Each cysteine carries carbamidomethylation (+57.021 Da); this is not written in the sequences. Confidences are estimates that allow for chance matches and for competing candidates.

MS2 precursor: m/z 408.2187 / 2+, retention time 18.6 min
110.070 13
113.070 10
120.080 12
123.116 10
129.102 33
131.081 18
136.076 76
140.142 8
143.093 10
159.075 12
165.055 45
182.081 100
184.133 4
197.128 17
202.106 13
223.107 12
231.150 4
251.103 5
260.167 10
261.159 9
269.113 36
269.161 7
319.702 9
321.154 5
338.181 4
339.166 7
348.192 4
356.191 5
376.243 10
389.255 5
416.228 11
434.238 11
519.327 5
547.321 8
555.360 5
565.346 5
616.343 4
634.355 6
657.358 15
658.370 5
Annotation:
y1 +Y	182.08
y2 +S	269.11
y5 +KFL	657.36
b2 +GT	159.08
b4 +KF	434.24
b5 +L	547.32
b6 +S	634.36
y2-H2O	251.10
b3-H2O	269.16
b4-H2O	416.23
b6-H2O	616.34
a2	131.08
a5	519.33
FL internal	261.16
FLS internal	348.19
KFL internal	389.26
Imm-F	120.08
Imm-Y	136.08
First choice: GTKFLSY 0.98
Modified residues: none | Precursor mass error: +0.4 ppm | Bond coverage: 4 of 6 | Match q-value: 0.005 | From protein: Phospholipase A2, membrane associated (PLA2G2A, P14555) | Position in protein: 80-86 | Taxon: Homo sapiens | Measured neutral mass: 814.423 Da

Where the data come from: The sample was sourced from Homo sapiens. Conditions of this sample: material: sperm; extract: acid-extracted protamines, gel bands of protamine 1 and 2. Proteins were proteolysed with chymotrypsin. Spectra were acquired on Orbitrap Fusion Lumos.